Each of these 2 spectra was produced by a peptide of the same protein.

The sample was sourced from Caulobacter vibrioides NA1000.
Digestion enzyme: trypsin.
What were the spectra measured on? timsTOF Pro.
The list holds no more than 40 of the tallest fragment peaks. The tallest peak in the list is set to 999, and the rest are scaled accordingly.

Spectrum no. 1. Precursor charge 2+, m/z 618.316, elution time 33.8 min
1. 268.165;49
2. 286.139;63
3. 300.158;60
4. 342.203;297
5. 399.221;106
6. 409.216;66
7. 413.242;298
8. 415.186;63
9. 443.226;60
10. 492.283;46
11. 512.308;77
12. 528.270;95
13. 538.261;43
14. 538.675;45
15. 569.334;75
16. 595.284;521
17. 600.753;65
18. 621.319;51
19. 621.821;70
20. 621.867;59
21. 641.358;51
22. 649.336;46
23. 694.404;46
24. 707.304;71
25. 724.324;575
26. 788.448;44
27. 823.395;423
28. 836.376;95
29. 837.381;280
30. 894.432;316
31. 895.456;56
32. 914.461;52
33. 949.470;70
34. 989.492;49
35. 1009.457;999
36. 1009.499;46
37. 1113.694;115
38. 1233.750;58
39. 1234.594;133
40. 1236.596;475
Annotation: 286.139 (int. DAV) | 300.158 (int. IDA) | 342.203 (b3) | 399.221 (int. IDAV) | 409.216 (y3) | 413.242 (b4) | 415.186 (int. DAVE) | 512.308 (b5) | 538.261 (y4) | 595.284 (y5) | 641.358 (b6) | 707.304 (y6-NH3) | 724.324 (y6) | 823.395 (y7) | 894.432 (y8) | 1009.457 (y9)
Best hit: LIDAVEGEFSR (99%)

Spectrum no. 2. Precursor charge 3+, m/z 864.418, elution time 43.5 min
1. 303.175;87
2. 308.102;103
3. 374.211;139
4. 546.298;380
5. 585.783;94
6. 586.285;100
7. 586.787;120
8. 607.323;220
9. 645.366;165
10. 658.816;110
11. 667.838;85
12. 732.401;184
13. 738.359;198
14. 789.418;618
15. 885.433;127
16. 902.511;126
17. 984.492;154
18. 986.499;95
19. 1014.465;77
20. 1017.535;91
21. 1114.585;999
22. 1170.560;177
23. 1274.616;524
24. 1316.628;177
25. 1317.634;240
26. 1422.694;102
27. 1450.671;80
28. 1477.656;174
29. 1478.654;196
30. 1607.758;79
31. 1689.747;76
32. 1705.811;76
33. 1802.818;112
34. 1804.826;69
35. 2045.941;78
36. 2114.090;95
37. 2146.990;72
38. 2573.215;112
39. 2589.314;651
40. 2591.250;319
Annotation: 303.175 (y2) | 374.211 (y3) | 546.298 (y5) | 585.783 (b11++) | 586.285 (b11++ iso1) | 586.787 (b11++ iso2) | 607.323 (b6) | 645.366 (y6) | 732.401 (y7) | 738.359 (b7) | 789.418 (y8) | 885.433 (b8) | 902.511 (y9) | 984.492 (b9) | 1014.465 (b19-H2O++) | 1017.535 (y10) | 1114.585 (y11) | 1170.560 (b11) | 1274.616 (y12) | 1317.634 (b12) | 1477.656 (b13) | 1478.654 (b13 iso1) | 1607.758 (y15) | 1689.747 (b15) | 1802.818 (b16) | 2045.941 (b19) | 2146.990 (b20) | 2591.250 (parent)
Best hit: GLEHAVMFVGEFC[Carbamidomethyl]PDLGSVTAAQR (99%)

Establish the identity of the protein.
HATPase superfamily protein (CCNA_01083, A0A0H3C7A1).

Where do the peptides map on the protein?
LIDAVEGEFSR (297-307), GLEHAVMFVGEFCPDLGSVTAAQR (420-443).

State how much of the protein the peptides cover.
They account for 35 of the protein's 663 residues (5%).